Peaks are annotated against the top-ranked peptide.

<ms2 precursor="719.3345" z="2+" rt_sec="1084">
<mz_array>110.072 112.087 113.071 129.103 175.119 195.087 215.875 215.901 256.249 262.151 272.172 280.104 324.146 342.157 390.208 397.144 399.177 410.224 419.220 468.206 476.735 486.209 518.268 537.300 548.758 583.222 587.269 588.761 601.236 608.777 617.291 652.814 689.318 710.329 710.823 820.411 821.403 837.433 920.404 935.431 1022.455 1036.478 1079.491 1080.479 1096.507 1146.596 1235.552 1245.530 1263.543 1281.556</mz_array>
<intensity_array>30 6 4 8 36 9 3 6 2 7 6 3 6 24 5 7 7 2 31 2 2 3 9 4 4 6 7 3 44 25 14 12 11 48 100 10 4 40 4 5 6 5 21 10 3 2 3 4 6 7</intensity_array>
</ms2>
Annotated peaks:
175.119: y(1) +R
262.151: y(2) +S
390.208: y(3) +Q
518.268: y(4) +Q
837.433: y(6) +YR
419.220: y(6) 2+
476.735: y(7) 2+ +D
1096.507: y(9) +GS
548.758: y(9) 2+
617.291: y(10) 2+ +H
342.157: b(3) +FGH
399.177: b(4) +G
486.209: b(5) +S
601.236: b(6) +D
920.404: b(8) +YR
588.761: b(10) 2+ +QQ
1263.543: b(11) +S
820.411: y(6)-NH3
935.431: y(7)-NH3
1022.455: y(8)-NH3
1079.491: y(9)-NH3
608.777: y(10)-NH3 2+
324.146: b(3)-H2O
468.206: b(5)-H2O
583.222: b(6)-H2O
1245.530: b(11)-H2O
1235.552: a(11)
710.329: precursor-H2O 2+
710.823: precursor-NH3 2+
195.087: int GH
397.144: int HGSD
110.072: H immonium
112.087: R-NH3 immonium
Peptide: FGHGSDYRQQSR 0.99
Theoretical neutral mass: 1436.6545 Da; Explained intensity: 85%; Cleavages seen: 9 of 11; Protein's organism: Mus musculus; Measured neutral mass: 1436.654 Da; Residues whose order the peaks leave open: F1-G2, Y7-R8

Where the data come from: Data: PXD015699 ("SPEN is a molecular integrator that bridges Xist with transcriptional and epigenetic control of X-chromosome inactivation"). Source organism: Mus musculus. Sample conditions: material: nuclear extract; extract: GFP-trap immunoprecipitate. The proteins had been digested by trypsin. Spectra from Q Exactive HF-X, fragmentation method HCD.